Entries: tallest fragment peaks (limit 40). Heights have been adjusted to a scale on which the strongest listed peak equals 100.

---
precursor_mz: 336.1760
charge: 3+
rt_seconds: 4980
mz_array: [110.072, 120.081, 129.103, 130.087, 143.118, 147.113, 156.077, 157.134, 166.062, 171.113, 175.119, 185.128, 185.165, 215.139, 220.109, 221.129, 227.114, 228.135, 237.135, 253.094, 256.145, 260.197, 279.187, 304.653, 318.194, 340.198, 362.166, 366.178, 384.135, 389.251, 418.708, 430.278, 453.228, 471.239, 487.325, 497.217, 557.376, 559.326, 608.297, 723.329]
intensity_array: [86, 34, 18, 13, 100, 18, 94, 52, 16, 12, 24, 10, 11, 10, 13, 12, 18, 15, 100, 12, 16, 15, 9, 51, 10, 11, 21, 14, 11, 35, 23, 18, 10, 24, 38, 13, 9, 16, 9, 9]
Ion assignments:
* 110.072 = immonium H
* 143.118 = a2
* 156.077 = y1
* 157.134 = internal LA-CO
* 171.113 = b2
* 185.128 = internal LA
* 227.114 = y2
* 253.094 = internal DH
* 304.653 = y5(2+)
* 340.198 = y3
* 362.166 = y6(2+)
* 366.178 = internal LDH
* 384.135 = internal DHM
* 418.708 = y7(2+)
* 453.228 = y4-H2O
* 471.239 = y4
* 497.217 = internal LDHM
* 608.297 = y5
* 723.329 = y6
Hits: {"AVLDHMLAH": 0.99}
Modified residues: none; Calculated monoisotopic mass: 1005.5066 Da; Error: -0.4 ppm; Explained intensity: 56%; From protein: Enoyl-CoA delta isomerase 1, mitochondrial (ECI1, A0A8V0YYX3); Location: 297-305; Species: Gallus gallus

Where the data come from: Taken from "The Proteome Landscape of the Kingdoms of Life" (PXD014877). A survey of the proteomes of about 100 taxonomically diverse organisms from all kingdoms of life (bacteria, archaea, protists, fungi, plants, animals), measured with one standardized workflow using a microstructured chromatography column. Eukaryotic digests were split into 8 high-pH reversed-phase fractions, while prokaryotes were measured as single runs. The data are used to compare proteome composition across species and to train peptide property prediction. Recorded for this sample: organism: Gallus gallus; fraction: high-pH fraction 7. Protease: trypsin. Instrument and fragmentation method: Q Exactive, HCD.